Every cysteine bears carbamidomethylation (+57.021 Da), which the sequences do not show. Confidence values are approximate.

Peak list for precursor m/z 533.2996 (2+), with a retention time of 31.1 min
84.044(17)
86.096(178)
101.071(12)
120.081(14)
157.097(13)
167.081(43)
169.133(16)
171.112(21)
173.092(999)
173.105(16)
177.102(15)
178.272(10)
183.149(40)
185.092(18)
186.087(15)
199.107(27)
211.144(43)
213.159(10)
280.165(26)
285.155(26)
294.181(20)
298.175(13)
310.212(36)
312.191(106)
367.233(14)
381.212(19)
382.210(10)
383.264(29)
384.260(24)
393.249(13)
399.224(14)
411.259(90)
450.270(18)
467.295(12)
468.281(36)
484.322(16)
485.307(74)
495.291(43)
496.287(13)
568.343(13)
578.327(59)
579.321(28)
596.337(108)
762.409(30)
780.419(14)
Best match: TPIVGQPSIPG 99%
Formula: C48H80N12O15; Theoretical neutral mass: 1064.5866 Da; Mass error: -1.8 ppm; Intensity explained: 89%; Bond coverage: 7 of 10; From protein: Alpha-2-HS-glycoprotein (AHSG, P12763); Neutral mass: 1064.585 Da; Cleavage: one end was not made by the enzyme; Residues the ladder does not order: T1-P2, P7-S8, P10-G11
Fragment annotation: 84.044: Q-NH3 immonium, 86.096: L/I immonium, 101.071: Q immonium, 157.097: int. VG, 167.081: int. PS-H2O, 171.112: a2, 173.092: y2, 183.149: int. PI-CO, 185.092: int. PS, 186.087: int. GQ, 199.107: b2, 211.144: int. PI, 213.159: int. IV, 280.165: int. PSI-H2O, 285.155: int. VGQ, 294.181: b3-H2O, 298.175: int. PSI, 310.212: int. PIV, 312.191: b3, 367.233: int. PIVG, 382.210: int. VGQP, 383.264: a4, 393.249: b4-H2O, 411.259: b4, 450.270: b5-H2O, 468.281: b5, 495.291: int. PIVGQ, 568.343: a6, 578.327: b6-H2O, 596.337: b6, 762.409: b8-H2O, 780.419: b8

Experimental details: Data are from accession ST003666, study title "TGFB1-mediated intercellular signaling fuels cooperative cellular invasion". organism=Homo sapiens. Sample details: material: conditioned medium; strain: follower subpopulation. Protein cleavage by trypsin. Which instrument and fragmentation? Thermo Orbitrap Fusion Lumos Tribrid and HCD.